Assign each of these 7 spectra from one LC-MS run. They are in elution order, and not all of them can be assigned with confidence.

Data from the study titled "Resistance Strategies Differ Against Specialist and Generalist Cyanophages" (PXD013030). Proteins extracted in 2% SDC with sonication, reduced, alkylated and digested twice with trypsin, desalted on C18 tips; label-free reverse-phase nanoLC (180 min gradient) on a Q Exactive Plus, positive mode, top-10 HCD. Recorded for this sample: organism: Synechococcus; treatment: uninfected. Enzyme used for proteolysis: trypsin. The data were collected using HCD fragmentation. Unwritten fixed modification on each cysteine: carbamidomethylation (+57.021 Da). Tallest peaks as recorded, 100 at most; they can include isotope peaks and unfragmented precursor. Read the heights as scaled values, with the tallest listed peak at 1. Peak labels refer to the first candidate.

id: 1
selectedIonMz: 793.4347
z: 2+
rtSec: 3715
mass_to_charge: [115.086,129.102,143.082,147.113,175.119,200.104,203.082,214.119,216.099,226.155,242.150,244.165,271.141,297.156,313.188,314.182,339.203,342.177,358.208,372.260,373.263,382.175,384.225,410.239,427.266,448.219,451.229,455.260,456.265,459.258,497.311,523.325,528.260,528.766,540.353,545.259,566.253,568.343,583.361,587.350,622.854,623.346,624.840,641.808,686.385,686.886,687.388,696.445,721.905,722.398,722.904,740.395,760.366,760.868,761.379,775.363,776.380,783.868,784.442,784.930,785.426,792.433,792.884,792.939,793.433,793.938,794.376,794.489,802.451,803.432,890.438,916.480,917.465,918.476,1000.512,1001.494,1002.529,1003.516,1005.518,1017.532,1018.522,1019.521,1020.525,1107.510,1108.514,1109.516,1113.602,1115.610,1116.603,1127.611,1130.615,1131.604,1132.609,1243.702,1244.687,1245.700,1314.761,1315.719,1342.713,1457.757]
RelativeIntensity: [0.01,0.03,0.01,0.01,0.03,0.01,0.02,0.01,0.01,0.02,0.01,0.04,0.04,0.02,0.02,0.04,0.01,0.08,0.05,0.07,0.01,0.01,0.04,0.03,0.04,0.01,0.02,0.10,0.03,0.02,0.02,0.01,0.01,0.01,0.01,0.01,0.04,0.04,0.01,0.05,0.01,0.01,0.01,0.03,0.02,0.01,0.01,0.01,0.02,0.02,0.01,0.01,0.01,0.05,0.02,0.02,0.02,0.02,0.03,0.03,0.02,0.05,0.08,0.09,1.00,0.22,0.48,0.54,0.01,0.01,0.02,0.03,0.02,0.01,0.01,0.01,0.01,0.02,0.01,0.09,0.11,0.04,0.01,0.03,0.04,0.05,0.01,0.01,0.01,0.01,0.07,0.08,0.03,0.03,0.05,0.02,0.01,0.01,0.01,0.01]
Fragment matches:
m/z 147.113: y1
m/z 372.260: y3
m/z 587.350: y5
m/z 802.451: y7
m/z 916.480: y8
m/z 1017.532: y9
m/z 1130.615: y10
m/z 1243.702: y11
m/z 686.385: y13^2
m/z 721.905: y14^2
m/z 143.082: b2
m/z 214.119: b3
m/z 271.141: b4
m/z 342.177: b5
m/z 455.260: b6
m/z 568.343: b7
m/z 129.102: y1-H2O
m/z 784.442: y7-H2O
m/z 1000.512: y9-NH3
m/z 1113.602: y10-NH3
m/z 115.086: a2
m/z 314.182: a5
m/z 427.266: a6
m/z 540.353: a7
m/z 792.939: parent^2
m/z 200.104: int(AAG)
m/z 242.150: int(GAL)
m/z 313.188: int(AGAL)
m/z 373.263: y3 13C
m/z 456.265: b6 13C
m/z 686.886: y13^2 13C
m/z 687.388: y13^2 13C2
Interpretation: AAAGALITNTNSQPKK at M+1
Estimated probability: 60%
Other contenders: AAAGALITNTN[+0.9840]SQPKK, probability 25%; something unlisted, probability 15%

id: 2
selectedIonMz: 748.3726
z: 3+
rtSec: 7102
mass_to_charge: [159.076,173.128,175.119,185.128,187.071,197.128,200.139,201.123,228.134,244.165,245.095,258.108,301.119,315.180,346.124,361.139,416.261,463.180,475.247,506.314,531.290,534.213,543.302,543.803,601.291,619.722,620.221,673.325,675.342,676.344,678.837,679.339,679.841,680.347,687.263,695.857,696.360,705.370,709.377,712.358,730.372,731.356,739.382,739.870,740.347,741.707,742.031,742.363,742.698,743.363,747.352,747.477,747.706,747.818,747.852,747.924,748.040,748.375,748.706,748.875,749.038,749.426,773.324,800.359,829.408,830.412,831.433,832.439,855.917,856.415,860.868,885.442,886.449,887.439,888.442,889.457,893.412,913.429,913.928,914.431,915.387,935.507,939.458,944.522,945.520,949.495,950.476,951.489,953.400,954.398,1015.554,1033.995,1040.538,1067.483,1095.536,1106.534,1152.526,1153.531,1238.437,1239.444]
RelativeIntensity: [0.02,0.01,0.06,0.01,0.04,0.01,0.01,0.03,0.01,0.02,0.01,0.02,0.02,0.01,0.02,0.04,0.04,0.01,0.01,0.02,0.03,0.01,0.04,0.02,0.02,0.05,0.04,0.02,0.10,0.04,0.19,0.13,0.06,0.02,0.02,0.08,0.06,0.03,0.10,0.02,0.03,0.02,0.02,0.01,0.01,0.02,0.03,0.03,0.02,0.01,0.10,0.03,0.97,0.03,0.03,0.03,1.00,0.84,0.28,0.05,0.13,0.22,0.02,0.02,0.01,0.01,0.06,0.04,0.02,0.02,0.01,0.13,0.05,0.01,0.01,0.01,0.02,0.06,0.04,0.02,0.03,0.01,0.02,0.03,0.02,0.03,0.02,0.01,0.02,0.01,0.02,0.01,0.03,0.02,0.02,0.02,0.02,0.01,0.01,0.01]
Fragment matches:
m/z 175.119: y1
m/z 416.261: y3
m/z 531.290: y4
m/z 1040.538: y9
m/z 678.837: y11^2
m/z 885.442: b8
m/z 601.291: b10^2
m/z 855.917: b15^2
m/z 913.429: b16^2
m/z 1033.995: b18^2
m/z 741.707: parent-H2O^3
m/z 742.031: parent-NH3^3
m/z 747.706: parent^3
m/z 679.339: y11^2 13C
m/z 679.841: y11^2 13C2
m/z 680.347: y11^2 13C3
m/z 742.363: parent-NH3^3 13C
m/z 742.698: parent-NH3^3 13C2
m/z 856.415: b15^2 13C
m/z 886.449: b8 13C
m/z 913.928: b16^2 13C
m/z 914.431: b16^2 13C2
Interpretation: RSEQGVLDCRPISPDDLQR at M+2
Estimated probability: 85%
Other contenders: something unlisted, probability 15%

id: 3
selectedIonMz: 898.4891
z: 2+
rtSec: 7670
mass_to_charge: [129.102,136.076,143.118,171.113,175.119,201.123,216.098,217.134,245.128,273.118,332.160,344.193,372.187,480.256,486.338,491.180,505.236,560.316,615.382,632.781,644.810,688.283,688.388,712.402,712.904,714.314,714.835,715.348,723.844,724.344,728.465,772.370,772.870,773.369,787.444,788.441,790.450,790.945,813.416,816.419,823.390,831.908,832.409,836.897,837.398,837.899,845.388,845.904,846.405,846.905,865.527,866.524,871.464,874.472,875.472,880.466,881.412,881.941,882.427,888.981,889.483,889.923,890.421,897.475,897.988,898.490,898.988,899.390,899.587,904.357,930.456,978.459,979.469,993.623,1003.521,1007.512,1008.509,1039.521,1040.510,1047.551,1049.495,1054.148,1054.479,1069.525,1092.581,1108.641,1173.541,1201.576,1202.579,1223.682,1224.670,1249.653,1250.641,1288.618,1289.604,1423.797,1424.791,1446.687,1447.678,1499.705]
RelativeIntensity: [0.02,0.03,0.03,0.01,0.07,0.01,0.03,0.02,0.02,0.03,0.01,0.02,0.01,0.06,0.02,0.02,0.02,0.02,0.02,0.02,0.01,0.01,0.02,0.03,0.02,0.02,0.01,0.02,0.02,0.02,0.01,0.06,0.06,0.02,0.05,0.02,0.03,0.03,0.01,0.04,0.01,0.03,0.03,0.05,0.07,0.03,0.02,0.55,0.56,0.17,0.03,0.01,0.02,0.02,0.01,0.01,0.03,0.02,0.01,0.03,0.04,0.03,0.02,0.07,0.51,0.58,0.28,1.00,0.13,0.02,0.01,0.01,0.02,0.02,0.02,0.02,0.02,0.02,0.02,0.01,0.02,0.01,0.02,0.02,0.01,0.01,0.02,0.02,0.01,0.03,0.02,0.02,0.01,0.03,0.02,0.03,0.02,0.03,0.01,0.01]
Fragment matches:
m/z 175.119: y1
m/z 486.338: y4
m/z 615.382: y5
m/z 728.465: y6
m/z 865.527: y7
m/z 993.623: y8
m/z 1108.641: y9
m/z 1223.682: y10
m/z 1423.797: y12
m/z 712.402: y12^2
m/z 790.450: y14^2
m/z 216.098: b2
m/z 273.118: b3
m/z 372.187: b4
m/z 930.456: b9
m/z 1049.495: b10-H2O
m/z 245.128: a3
m/z 344.193: a4
m/z 888.981: parent-H2O^2
m/z 889.483: parent-NH3^2
m/z 897.988: parent^2
m/z 712.904: y12^2 13C
m/z 790.945: y14^2 13C
m/z 866.524: y7 13C
m/z 898.490: parent^2 13C
m/z 898.988: parent^2 13C2
m/z 1424.791: y12 13C
Interpretation: SQGVSIDDKHIEVIVR at M+1
Estimated probability: 99%
Other contenders: none

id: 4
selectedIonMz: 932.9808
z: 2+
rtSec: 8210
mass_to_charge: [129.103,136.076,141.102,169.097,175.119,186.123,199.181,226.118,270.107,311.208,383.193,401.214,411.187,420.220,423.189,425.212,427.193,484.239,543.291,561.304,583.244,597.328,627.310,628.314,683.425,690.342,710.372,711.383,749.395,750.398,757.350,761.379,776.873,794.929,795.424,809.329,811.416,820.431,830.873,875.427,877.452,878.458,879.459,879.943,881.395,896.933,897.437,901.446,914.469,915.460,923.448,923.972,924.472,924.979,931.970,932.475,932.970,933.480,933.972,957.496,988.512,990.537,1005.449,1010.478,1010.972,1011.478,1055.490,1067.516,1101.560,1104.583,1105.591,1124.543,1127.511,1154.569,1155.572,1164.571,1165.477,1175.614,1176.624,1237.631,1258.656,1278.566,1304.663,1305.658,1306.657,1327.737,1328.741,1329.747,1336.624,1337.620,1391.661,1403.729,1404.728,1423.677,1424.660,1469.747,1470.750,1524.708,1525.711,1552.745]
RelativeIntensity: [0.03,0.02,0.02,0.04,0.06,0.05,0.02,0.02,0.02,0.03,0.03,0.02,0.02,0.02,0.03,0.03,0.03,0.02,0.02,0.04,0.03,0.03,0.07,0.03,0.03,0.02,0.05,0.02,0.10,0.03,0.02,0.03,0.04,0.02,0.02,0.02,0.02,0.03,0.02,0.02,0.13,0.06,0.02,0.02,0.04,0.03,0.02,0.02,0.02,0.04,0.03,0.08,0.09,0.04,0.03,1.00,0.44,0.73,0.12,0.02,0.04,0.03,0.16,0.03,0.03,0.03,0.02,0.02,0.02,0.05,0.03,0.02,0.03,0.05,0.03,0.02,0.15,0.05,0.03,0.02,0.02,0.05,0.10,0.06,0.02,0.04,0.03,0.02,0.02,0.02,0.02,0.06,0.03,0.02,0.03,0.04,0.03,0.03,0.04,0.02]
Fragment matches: nothing assigned
Interpretation: not identified

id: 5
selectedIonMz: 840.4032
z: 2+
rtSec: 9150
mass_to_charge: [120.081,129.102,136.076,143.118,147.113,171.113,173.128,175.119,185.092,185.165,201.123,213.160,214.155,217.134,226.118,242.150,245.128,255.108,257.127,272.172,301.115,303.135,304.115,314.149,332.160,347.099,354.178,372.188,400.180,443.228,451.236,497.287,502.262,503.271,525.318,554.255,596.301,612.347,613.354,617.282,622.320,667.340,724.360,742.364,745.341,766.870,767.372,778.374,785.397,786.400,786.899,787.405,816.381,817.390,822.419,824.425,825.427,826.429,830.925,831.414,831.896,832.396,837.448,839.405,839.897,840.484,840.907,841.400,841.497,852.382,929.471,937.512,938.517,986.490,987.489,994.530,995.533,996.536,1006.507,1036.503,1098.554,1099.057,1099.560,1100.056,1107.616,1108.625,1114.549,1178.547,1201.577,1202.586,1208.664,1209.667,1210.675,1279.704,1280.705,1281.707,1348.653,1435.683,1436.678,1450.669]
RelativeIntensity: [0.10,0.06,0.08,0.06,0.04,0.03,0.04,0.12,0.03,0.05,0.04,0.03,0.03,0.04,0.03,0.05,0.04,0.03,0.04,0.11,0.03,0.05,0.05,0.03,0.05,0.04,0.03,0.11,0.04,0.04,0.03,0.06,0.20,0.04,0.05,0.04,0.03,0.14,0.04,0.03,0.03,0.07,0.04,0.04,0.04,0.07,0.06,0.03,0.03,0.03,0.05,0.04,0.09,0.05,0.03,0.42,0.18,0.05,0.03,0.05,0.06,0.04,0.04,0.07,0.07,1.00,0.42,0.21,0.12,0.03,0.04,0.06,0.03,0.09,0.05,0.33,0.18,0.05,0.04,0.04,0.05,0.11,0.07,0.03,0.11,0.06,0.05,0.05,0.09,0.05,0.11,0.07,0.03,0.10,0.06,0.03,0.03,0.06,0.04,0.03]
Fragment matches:
m/z 175.119: y1
m/z 502.262: y4
m/z 745.341: y6
m/z 816.381: y7
m/z 929.471: y8
m/z 986.490: y9
m/z 1114.549: y10
m/z 1201.577: y11
m/z 1348.653: y12
m/z 1435.683: y13
m/z 766.870: y14^2
m/z 245.128: b2
m/z 332.160: b3
m/z 1178.547: b11
m/z 400.180: y7-NH3^2
m/z 314.149: b3-H2O
m/z 217.134: a2
m/z 831.896: parent-NH3^2
m/z 242.150: int(GLA)
m/z 120.081: imm F
m/z 767.372: y14^2 13C
m/z 817.390: y7 13C
m/z 832.396: parent-NH3^2 13C
m/z 987.489: y9 13C
m/z 1202.586: y11 13C
m/z 1436.678: y13 13C
Interpretation: FPSFSQGLAQDPT[+27.9949]TR
Estimated probability: 45%
Other contenders: FPSFSQGLAQDPTT[+27.9949]R, probability 45%
The site of the modification is ambiguous.

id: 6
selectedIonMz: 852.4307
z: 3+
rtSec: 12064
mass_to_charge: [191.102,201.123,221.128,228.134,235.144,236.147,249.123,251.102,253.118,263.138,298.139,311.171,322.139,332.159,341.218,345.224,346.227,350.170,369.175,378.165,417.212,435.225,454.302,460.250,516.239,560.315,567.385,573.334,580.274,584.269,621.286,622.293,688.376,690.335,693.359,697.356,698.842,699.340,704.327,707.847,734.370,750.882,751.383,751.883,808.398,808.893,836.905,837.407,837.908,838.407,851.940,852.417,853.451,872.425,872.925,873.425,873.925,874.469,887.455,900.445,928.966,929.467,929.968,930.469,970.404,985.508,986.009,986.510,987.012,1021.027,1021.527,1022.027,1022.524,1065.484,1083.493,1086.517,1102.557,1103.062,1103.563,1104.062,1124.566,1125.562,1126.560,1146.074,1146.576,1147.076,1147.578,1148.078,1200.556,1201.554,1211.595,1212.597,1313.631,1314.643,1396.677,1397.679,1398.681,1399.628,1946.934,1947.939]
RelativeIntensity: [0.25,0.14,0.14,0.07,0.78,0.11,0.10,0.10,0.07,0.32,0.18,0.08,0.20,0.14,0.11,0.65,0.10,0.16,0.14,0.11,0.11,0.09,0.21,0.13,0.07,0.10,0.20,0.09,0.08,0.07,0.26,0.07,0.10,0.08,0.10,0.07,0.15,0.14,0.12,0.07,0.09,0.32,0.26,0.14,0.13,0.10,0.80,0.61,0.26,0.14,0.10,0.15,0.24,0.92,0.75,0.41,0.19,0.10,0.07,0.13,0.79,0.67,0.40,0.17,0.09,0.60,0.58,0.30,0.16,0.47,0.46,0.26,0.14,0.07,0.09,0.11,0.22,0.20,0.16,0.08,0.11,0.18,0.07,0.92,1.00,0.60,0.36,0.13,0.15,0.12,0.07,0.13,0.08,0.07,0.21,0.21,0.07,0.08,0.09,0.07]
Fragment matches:
m/z 345.224: y3
m/z 460.250: y4
m/z 573.334: y5
m/z 263.138: b2
m/z 350.170: b3
m/z 584.269: b5
m/z 697.356: b6
m/z 1124.566: b11
m/z 1211.595: b12
m/z 707.847: y12-NH3^2
m/z 332.159: b3-H2O
m/z 235.144: a2
m/z 322.139: int(SYA)
m/z 341.218: int(VLQ)
m/z 435.225: int(SYAL)
m/z 236.147: a2 13C
m/z 346.227: y3 13C
Interpretation: YVSYALLAGDASVLQDRCLN[+0.9840]GLR
Estimated probability: 90%
Other contenders: none
Precursor error: -5.7 ppm

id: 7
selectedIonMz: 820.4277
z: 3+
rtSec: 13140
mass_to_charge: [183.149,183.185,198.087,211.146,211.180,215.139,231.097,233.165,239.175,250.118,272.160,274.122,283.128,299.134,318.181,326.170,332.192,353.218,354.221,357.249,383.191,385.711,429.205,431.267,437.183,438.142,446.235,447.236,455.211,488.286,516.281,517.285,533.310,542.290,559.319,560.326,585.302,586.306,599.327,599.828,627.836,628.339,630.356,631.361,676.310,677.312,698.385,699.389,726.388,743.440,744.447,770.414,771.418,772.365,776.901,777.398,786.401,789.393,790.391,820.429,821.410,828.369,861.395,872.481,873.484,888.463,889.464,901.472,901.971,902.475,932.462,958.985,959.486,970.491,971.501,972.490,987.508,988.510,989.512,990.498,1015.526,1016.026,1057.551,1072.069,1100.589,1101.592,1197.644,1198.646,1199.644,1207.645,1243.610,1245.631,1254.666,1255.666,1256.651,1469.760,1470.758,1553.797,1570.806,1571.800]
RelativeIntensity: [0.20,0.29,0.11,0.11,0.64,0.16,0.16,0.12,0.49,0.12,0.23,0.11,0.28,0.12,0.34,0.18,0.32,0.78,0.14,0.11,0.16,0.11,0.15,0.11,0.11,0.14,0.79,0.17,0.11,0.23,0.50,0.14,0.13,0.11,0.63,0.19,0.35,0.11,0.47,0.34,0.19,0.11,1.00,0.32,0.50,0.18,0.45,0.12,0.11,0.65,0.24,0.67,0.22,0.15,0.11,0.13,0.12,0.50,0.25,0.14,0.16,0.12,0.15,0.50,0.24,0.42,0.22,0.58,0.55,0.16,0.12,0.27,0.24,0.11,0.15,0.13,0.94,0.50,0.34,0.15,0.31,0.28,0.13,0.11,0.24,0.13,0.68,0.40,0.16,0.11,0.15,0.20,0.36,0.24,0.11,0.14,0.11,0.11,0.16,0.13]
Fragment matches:
m/z 1072.069: y21^2
m/z 1570.806: y16-NH3
m/z 1571.800: y16-NH3 13C
Interpretation: SGGNTLELVGKPIRRDGSSTGSGGR at M+1
Estimated probability: 30%
Other contenders: something unlisted, probability 70%